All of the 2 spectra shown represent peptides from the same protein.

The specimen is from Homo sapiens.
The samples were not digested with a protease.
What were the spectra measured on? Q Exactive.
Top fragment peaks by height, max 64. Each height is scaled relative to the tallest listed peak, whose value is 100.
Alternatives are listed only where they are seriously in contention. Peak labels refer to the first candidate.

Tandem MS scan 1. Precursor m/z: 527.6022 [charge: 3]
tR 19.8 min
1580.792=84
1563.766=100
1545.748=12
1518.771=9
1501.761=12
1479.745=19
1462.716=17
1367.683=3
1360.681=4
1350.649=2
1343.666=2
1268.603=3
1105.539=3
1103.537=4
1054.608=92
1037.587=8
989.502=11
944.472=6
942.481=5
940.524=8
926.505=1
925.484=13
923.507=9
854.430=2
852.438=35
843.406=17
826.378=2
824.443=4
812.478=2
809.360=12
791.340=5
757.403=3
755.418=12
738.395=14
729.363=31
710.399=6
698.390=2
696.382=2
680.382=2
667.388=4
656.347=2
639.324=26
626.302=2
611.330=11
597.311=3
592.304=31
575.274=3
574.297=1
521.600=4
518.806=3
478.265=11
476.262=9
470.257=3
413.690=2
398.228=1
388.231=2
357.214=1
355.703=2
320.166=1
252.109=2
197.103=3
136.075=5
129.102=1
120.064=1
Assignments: 120.064 y1 | 136.075 imm(Y) | 197.103 b2-NH3 | 320.166 b5 2+ | 413.690 y7-NH3 2+ | 476.262 b4 | 478.265 y4 | 521.600 p-H2O 3+ | 574.297 y5-H2O | 575.274 y5-NH3 | 592.304 y5 | 611.330 a5 | 639.324 b5 | 710.399 a6 | 729.363 y6 | 738.395 b6 | 824.443 a7 | 826.378 y7-NH3 | 843.406 y7 | 852.438 b7 | 942.481 y8 | 989.502 b8 | 1103.537 b9 | 1105.539 y9 | 1268.603 y10 | 1343.666 b11-NH3 | 1350.649 y11-NH3 | 1360.681 b11 | 1367.683 y11 | 1580.792 p
ID: GRVYYVNHNTRTT (0.99)

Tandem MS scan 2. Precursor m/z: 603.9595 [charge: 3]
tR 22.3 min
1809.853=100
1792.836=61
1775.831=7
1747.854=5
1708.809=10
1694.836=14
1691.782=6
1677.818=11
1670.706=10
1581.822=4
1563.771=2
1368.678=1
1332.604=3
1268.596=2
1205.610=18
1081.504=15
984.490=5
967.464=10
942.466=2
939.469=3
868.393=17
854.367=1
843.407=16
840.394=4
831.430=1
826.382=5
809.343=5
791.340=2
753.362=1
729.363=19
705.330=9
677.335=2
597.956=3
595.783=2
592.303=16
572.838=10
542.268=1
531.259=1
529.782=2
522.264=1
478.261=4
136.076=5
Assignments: 136.076 imm(Y) | 478.261 y4 | 542.268 b5 | 592.303 y5 | 597.956 p-H2O 3+ | 677.335 a6 | 705.330 b6 | 729.363 y6 | 826.382 y7-NH3 | 840.394 a7 | 843.407 y7 | 868.393 b7 | 939.469 a8 | 942.466 y8 | 967.464 b8 | 1081.504 b9 | 1268.596 y10 | 1332.604 b11 | 1563.771 y13-NH3 | 1677.818 y14-NH3 | 1694.836 y14 | 1809.853 p
ID: DNGRVYYVNHNTRTT (0.99)

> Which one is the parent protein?
NEDD4-like E3 ubiquitin-protein ligase WWP2 (WWP2, O00308).

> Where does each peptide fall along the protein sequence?
DNGRVYYVNHNTRTT (416-430), GRVYYVNHNTRTT (418-430).

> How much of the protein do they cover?
Of the 870 residues in the protein, the peptides cover 15, or 2%.